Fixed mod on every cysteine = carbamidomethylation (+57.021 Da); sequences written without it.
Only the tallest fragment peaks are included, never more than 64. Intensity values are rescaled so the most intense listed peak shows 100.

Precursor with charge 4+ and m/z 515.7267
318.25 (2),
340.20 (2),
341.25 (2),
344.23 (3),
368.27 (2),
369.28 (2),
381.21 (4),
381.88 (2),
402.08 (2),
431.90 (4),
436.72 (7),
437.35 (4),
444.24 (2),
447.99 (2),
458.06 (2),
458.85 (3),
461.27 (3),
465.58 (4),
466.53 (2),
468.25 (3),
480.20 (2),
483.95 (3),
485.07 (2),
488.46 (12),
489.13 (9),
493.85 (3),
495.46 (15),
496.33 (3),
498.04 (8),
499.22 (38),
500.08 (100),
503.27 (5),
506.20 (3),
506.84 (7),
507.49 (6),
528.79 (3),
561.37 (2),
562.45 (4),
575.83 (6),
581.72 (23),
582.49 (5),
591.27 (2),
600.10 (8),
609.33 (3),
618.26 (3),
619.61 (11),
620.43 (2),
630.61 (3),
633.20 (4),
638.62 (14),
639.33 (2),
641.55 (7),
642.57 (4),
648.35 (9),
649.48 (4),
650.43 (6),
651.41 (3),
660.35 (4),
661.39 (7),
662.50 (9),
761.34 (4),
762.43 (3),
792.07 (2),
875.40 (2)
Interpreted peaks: y(3) (444.24), y(4) (591.27), y(5) (648.35), y(6) (761.34), y(16)^3+ (581.72), y(17)^3+ (619.61), b(3) (318.25), y(18)^3+ or b(18)^3+ (638.62), y(5) M+1 (649.48), y(6) M+1 (762.43)
Candidates, best first:
* M[+15.9949]GICGEHGGDPATIGFCHK (confidence 99%)
Modifications: oxidation on M1 | Formula: C85H130N26O28S3 | Calculated monoisotopic mass: 2058.8710 Da | Precursor error: +3.2 ppm | Matched intensity: 18% | Bond coverage: 6 of 18 | Taxon: Trypanosoma brucei | Precursor neutral mass: 2058.878 Da | Order not shown by the fragments: M1-G2, C4-T13, C17-K19

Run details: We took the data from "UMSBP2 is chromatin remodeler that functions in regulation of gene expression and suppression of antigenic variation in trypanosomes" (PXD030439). Origin (species): Trypanosoma brucei. Experimental condition: material: cell lysate; treatment: affinity pull-down with TbUMSBP2 bait; extract: high-salt eluate, SDS-PAGE gel band, tryptic digest. The protease here was trypsin. MS2 spectra: CID, acquired on LTQ Orbitrap. Fragments were measured at unit resolution, so match them within 0.5 m/z.